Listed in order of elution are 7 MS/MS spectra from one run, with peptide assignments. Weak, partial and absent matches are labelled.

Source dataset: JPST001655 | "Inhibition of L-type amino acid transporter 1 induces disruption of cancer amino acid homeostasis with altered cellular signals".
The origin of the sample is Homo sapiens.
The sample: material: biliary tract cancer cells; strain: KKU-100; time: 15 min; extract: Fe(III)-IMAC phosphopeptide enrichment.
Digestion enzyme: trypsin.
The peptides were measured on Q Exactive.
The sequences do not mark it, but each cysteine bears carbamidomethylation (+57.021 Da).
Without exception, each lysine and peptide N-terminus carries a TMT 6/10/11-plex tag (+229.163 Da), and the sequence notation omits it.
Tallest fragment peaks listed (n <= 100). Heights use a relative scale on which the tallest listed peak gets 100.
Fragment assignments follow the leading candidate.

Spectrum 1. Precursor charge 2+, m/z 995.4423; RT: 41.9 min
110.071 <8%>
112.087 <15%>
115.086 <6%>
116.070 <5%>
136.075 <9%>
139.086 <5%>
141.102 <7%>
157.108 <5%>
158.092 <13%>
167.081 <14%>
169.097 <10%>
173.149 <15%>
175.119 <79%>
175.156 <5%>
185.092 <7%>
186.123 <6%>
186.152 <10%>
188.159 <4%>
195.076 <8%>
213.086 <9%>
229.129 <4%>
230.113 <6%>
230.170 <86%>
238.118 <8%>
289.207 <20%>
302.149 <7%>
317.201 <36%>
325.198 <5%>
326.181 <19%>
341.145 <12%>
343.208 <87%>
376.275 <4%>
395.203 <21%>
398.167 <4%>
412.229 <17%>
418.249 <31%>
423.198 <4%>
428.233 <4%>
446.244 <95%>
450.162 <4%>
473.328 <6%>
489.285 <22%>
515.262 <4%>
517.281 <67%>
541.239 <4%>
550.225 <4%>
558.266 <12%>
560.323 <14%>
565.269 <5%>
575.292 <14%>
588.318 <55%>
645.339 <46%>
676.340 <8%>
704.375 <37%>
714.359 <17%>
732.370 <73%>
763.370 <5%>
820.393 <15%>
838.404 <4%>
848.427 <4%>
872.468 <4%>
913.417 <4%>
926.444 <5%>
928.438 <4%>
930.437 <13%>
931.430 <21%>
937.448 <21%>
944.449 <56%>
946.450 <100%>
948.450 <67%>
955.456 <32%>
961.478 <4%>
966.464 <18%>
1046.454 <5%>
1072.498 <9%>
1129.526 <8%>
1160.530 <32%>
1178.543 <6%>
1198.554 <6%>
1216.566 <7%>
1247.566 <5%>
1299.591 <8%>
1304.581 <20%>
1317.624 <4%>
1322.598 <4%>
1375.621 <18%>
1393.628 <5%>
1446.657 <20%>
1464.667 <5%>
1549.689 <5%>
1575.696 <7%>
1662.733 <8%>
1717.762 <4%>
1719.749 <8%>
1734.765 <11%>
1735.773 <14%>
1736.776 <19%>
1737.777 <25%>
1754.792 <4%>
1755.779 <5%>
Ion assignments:
946.45 precursor-98^2+
446.24 b2
343.21 y3
230.17 tag ion
175.12 y1
732.37 b6
948.45 y9-98
517.28 b3
944.45 b8
588.32 b4
645.34 b5
704.38 a6
317.20 b1
1160.53 y11-98
418.25 a2
489.29 a3
1446.66 y15-98
289.21 a1
1304.58 y13-98
326.18 y3-17
1375.62 y14-98
714.36 b6-18
412.23 y4-98
112.09 immonium R-17
820.39 y8-98
560.32 a4
167.08 int. SP-18
575.29 y5-98
158.09 y1-17
341.15 int. PDQ
169.10 int. PA
1072.50 b9
136.08 immonium Y
213.09 int. PD
676.34 y6-98
1129.53 b10
1299.59 b12-18
141.10 int. PA-28
1216.57 b11
1575.70 y16-98
185.09 int. SP
1198.55 b11-18
1247.57 y12-98
926.44 b8-18
1549.69 b14-98
763.37 y7-98
325.20 y3-18
157.11 y1-18
428.23 b2-18
229.13 y2-17
398.17 int. PDQG
Putative peptide: SEAAGSPDQGSTYS(ph)PAR
P(correct): 99%
Calculated monoisotopic mass: 1988.8680 Da
Share of listed intensity explained: 76%

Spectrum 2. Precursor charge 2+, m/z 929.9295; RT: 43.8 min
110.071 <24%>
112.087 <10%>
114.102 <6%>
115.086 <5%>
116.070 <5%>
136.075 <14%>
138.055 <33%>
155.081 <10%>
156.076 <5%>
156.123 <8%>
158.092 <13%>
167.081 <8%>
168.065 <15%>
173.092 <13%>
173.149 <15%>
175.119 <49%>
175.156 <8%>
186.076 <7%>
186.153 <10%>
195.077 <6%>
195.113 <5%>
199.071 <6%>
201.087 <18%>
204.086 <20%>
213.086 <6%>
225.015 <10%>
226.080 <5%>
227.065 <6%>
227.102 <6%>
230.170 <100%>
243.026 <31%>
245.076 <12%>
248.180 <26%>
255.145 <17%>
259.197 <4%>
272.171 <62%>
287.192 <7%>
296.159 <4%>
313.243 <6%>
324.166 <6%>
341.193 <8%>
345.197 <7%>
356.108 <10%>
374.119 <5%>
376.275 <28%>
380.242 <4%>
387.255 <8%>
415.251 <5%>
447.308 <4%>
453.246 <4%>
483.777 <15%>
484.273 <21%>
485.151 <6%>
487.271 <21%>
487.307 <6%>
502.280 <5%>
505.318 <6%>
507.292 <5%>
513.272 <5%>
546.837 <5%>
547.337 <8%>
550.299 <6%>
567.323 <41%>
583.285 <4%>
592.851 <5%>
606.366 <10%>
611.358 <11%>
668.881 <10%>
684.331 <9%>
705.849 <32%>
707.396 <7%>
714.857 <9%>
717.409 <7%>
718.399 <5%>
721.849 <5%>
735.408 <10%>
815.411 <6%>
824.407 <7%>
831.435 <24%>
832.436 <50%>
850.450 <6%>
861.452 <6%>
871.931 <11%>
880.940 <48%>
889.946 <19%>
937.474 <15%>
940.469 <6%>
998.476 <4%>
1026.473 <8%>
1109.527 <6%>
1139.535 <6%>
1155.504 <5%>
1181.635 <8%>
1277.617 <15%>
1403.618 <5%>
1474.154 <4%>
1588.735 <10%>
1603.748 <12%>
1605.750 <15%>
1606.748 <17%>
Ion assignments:
230.17 tag ion
272.17 y2
175.12 y1
880.94 precursor-98^2+
567.32 y5
484.27 b3-98
255.15 y2-17
937.47 y9
1277.62 y13
158.09 y1-17
112.09 immonium R-17
387.26 a2
824.41 b7-98
287.19 b1
550.30 y5-17
1109.53 y11
415.25 b2
453.25 y4-17
259.20 a1
296.16 int. PPT
Putative peptide: GQS(ph)PAGDGSPEPPTPR
P(correct): 99%
Calculated monoisotopic mass: 1857.8461 Da
Share of listed intensity explained: 34%

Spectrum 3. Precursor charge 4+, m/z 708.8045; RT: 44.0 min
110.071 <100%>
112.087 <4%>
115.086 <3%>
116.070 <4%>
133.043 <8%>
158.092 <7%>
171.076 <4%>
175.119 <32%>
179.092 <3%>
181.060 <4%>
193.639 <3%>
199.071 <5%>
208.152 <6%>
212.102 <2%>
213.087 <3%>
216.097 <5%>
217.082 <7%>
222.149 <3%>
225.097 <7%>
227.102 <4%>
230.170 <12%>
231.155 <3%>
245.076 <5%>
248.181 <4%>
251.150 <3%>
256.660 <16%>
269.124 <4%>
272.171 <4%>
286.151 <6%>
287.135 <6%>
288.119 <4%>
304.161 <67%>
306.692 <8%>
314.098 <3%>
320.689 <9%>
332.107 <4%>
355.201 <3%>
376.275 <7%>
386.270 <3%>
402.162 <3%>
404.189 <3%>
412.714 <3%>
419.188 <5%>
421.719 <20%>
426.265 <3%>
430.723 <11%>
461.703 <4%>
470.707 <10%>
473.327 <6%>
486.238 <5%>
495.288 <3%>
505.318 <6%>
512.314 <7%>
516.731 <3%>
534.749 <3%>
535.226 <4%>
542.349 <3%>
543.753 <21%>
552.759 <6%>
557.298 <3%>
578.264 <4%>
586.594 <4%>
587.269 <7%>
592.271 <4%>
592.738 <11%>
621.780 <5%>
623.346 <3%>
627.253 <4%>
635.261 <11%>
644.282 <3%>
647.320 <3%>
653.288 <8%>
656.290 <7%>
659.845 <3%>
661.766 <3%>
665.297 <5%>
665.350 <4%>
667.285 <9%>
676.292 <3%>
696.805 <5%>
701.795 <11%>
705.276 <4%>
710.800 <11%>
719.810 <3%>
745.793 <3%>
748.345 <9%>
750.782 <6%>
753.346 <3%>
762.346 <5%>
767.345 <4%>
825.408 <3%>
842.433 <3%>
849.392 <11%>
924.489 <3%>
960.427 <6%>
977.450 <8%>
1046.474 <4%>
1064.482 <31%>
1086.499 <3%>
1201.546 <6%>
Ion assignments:
110.07 immonium H
304.16 y2
175.12 y1
1064.48 y9
543.75 b8-98^2+
421.72 b6-98^2+
256.66 b3-98^2+
230.17 tag ion
849.39 y7
710.80 b11-98^2+
635.26 y5
592.74 b8^2+
470.71 b6^2+
320.69 b4-98^2+
667.29 b10-98^2+
748.35 y6
977.45 y8
133.04 immonium C(cam)
217.08 int. SE
512.31 b3-98
158.09 y1-17
225.10 int. HS
587.27 b9-98^2+
750.78 b11-18^2+
287.14 y2-17
1201.55 y10
286.15 y2-18
960.43 y8-17
419.19 y3
486.24 b7-98^2+
245.08 int. DE
216.10 int. QS
199.07 int. SE-18
332.11 int. SDE
461.70 b6-18^2+
627.25 b9-18^2+
767.35 b12-98^2+
1046.47 y9-18
535.23 b7^2+
112.09 immonium R-17
314.10 int. SDE-18
1086.50 b8-98
193.64 b1^2+
386.27 b1
842.43 b6-98
222.15 b2^2+
251.15 int. LH
404.19 b5-18^2+
402.16 y3-17
426.27 b2-17
Putative peptide: RGS(ph)QSDEDSCSLHSQTLSEDER
P(correct): 99%
Calculated monoisotopic mass: 2831.1868 Da
Share of listed intensity explained: 72%

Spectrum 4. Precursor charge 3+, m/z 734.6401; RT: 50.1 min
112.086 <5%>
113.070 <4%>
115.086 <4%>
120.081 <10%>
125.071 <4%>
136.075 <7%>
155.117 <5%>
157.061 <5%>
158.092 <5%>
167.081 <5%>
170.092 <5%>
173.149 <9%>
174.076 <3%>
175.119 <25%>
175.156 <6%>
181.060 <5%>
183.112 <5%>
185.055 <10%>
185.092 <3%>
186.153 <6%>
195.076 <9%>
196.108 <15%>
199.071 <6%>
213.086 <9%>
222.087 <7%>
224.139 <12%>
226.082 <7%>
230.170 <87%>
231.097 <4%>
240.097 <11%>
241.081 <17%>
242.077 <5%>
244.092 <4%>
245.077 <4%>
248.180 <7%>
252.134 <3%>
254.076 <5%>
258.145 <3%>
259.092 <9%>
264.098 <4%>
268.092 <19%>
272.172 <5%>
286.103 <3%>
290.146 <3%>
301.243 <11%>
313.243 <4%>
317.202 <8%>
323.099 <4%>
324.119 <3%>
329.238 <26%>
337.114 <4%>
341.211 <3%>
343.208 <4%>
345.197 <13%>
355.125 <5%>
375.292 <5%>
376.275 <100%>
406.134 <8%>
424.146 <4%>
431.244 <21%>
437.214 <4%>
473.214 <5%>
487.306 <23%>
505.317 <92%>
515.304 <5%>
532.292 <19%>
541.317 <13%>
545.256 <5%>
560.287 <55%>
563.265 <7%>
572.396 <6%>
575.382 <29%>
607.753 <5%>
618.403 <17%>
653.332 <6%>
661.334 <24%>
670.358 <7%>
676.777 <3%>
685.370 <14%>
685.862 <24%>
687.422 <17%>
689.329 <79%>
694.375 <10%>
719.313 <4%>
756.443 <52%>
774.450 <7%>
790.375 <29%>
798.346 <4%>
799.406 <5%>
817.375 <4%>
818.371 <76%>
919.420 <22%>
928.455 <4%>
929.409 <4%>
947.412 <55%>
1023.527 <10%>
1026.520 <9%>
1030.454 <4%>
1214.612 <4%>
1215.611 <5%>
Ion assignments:
376.28 y1
505.32 y2
230.17 tag ion
689.33 b4
818.37 b5
947.41 b6
560.29 b3
790.38 a5
661.33 a4
487.31 y2-18
919.42 a6
431.24 b2
532.29 a3
687.42 y4-98
618.40 y3
241.08 int. EE-18
213.09 int. ET-18
259.09 int. EE
317.20 b1
226.08 int. NE-18
774.45 y5-98
231.10 int. ET
1030.45 b7-18
929.41 b6-18
244.09 int. NE
Putative peptide: SNEEEETS(ph)DSS(ph)LEK
P(correct): 70%
Also possible: SNEEEET(ph)SDSS(ph)LEK (15%); SNEEEETS(ph)DS(ph)SLEK (10%)

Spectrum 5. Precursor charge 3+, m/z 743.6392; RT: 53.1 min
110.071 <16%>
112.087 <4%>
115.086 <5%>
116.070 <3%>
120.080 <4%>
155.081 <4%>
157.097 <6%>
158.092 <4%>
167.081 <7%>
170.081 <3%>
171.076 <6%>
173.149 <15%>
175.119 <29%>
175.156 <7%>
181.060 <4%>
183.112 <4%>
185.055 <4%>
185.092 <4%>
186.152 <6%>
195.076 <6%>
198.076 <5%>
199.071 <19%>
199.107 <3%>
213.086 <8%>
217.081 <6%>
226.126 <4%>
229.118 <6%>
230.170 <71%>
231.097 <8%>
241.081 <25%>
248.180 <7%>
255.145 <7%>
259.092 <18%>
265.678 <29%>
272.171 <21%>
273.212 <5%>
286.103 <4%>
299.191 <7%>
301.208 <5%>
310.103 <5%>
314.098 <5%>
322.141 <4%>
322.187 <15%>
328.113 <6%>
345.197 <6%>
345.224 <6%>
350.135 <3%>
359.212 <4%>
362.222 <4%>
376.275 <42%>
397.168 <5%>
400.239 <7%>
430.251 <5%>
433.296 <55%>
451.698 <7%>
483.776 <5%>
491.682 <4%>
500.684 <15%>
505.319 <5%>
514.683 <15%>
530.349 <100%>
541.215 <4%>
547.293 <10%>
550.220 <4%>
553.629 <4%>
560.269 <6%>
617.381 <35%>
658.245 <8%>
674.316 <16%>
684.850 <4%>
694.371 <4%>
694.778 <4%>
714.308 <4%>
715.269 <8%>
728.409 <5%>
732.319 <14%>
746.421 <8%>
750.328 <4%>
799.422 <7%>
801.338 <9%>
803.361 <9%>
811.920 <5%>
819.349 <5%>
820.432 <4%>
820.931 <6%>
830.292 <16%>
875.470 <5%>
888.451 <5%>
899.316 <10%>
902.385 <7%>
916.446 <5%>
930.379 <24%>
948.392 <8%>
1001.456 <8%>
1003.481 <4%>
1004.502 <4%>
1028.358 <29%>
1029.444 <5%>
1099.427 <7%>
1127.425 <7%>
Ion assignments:
530.35 y3
230.17 tag ion
433.30 y2
376.28 y1
617.38 y4
1028.36 b7-98
265.68 y3^2+
830.29 b5
732.32 b5-98
899.32 b6-98
658.25 b3
746.42 y5
715.27 b4
400.24 b2-98
1127.43 b8-98
560.27 b3-98
728.41 y5-18
875.47 y6
397.17 b1
1004.50 y7
Putative peptide: S(ph)TCGDS(ph)EVEEESPGK
P(correct): 90%
Also possible: ST(ph)CGDS(ph)EVEEESPGK (5%)
Calculated monoisotopic mass: 2227.8999 Da
Share of listed intensity explained: 44%

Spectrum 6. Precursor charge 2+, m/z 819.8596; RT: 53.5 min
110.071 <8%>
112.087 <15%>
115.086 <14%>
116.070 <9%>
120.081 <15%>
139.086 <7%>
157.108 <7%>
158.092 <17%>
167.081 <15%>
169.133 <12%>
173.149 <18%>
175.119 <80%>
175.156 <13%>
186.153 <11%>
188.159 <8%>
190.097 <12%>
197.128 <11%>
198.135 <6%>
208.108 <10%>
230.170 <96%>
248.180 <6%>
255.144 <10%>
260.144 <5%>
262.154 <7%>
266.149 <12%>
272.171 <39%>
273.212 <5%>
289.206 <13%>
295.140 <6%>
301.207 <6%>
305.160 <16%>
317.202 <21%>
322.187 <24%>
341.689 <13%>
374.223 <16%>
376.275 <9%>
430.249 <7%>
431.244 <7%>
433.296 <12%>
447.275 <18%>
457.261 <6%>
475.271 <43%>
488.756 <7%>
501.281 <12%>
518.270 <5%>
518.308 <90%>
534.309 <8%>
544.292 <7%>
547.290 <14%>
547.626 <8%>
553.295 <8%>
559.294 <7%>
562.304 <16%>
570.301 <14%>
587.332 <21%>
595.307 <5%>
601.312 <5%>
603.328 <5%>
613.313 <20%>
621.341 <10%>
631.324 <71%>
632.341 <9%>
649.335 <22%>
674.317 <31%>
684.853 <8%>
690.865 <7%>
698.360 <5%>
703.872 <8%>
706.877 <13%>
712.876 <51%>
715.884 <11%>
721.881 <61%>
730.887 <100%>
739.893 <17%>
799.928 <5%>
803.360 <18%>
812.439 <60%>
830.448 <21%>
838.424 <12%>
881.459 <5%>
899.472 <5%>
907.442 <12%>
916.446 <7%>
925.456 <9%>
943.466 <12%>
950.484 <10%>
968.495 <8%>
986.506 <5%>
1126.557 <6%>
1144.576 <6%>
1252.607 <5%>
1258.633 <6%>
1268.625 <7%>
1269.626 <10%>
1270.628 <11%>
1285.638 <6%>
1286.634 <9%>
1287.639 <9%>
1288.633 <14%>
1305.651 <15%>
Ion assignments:
230.17 tag ion
518.31 y4
175.12 y1
631.32 b5-98
812.44 y7-98
475.27 b3
322.19 y2
317.20 b1
587.33 y5-98
447.28 a3
158.09 y1-17
562.30 b4
374.22 b2
305.16 y2-17
112.09 immonium R-17
120.08 immonium F
289.21 a1
501.28 y4-17
534.31 a4
544.29 b4-18
157.11 y1-18
457.26 b3-18
Putative peptide: SGTSS(ph)PQS(ph)PVFR
P(correct): 90%
Also possible: SGTS(ph)SPQS(ph)PVFR (5%)
Calculated monoisotopic mass: 1637.7055 Da
Share of listed intensity explained: 41%

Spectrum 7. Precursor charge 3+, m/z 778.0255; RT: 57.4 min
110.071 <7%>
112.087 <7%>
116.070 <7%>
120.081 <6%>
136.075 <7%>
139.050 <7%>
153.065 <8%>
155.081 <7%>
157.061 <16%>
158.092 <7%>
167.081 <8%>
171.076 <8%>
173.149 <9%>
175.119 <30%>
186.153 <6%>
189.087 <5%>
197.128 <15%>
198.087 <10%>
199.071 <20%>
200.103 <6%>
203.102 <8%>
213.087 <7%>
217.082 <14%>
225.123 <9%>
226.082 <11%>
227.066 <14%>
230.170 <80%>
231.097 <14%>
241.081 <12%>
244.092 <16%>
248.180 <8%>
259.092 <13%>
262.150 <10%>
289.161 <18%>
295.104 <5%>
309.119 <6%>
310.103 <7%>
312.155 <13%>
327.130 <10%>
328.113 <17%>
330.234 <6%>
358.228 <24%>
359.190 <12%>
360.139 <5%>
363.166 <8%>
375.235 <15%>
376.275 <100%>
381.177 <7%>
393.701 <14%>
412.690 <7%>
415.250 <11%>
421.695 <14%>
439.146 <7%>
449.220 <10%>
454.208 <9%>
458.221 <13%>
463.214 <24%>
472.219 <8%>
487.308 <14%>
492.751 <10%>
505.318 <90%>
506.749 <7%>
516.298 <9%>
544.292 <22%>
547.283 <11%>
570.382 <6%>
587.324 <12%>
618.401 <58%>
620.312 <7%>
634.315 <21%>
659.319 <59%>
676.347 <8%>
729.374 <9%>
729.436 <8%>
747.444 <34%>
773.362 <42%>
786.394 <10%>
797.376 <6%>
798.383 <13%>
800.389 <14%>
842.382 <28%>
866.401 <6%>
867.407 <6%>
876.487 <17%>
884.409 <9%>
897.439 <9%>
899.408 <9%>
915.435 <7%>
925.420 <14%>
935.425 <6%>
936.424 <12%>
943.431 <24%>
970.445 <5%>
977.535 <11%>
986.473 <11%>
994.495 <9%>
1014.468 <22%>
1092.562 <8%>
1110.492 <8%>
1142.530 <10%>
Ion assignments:
376.28 y1
505.32 y2
230.17 tag ion
659.32 b4
618.40 y3
773.36 b5
747.44 y4
842.38 b6-98
358.23 b1
943.43 b7-98
1014.47 b8-98
544.29 b3
199.07 int. DT-18
876.49 y5
244.09 int. QD
231.10 int. TE
487.31 y2-18
217.08 int. DT
259.09 int. EE
241.08 int. EE-18
415.25 b2
977.54 y6
1142.53 b9-98
516.30 a3
729.44 y4-18
1092.56 y7
203.10 int. TE-28
213.09 int. TE-18
200.10 int. AQ
330.23 a1
360.14 int. TEE
189.09 int. DT-28
Putative peptide: QGEDNS(ph)TAQDTEELEK
P(correct): 95%
Calculated monoisotopic mass: 2331.0521 Da
Share of listed intensity explained: 54%